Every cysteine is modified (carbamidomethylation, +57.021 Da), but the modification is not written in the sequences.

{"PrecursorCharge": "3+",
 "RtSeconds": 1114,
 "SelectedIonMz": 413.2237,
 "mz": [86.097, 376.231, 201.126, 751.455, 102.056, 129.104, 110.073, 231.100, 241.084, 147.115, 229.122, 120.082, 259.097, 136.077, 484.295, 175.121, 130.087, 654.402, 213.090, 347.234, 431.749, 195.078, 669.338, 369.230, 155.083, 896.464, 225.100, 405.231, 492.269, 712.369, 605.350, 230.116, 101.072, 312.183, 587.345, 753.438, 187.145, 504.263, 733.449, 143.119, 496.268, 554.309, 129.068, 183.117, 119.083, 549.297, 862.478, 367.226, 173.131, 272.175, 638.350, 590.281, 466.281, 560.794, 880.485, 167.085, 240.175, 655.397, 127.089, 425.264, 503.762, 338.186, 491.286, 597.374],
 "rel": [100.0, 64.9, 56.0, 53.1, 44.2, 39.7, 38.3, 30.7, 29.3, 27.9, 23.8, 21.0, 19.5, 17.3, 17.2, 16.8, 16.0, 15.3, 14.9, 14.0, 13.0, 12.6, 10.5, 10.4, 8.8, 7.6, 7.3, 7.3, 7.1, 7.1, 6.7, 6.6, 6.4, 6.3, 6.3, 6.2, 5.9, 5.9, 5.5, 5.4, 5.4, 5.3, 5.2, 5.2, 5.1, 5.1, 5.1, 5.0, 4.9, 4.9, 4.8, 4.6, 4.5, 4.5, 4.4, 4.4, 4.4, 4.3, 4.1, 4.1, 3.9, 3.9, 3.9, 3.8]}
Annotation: y1 +K (147.115), y3 +SL (347.234), y4 +H (484.295), y5 +I (597.374), y6 +G (654.402), y7 +P (751.455), y7^2+ (376.231), b2 +VE (229.122), y1-18 (129.104), y1-17 (130.087), y4-18 (466.281), y7-18 (733.449), y7-18^2+ (367.226), y8-18^2+ (431.749), y9-18^2+ (496.268), y10-18^2+ (560.794), a2 (201.126), internal PG-28 (127.089), internal PG (155.083), internal HS (225.100), internal EE-28 (231.100), internal EE-18 (241.084), internal EE (259.097), internal IHS (338.186), internal PGIH (405.231), internal PGIHSL (605.350), Imm-L/I (86.097), Imm-E (102.056), Imm-H (110.073)
Ranked matches:
#1 VEEEPGIHSLK [99%]
Molecular formula: C54H88N14O19
Calculated mass: 1236.6350 Da
Precursor mass error: +11.5 ppm
Bond coverage: 7 of 10
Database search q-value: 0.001
Protein match: Hypoxia up-regulated protein 1 (HYOU1, Q9Y4L1)
Precursor neutral mass: 1236.649 Da
Peptide ends: one end was not made by the enzyme
Residues the ladder does not order: V1-E2, S9-L10

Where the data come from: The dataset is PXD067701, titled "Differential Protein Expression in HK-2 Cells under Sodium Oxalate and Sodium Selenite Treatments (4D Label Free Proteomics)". Organism(s): Homo sapiens. Sample details: strain: HK-2; material: cells. The proteins had been digested by trypsin. The measurements used Q Exactive as the mass spectrometer and HCD for fragmentation.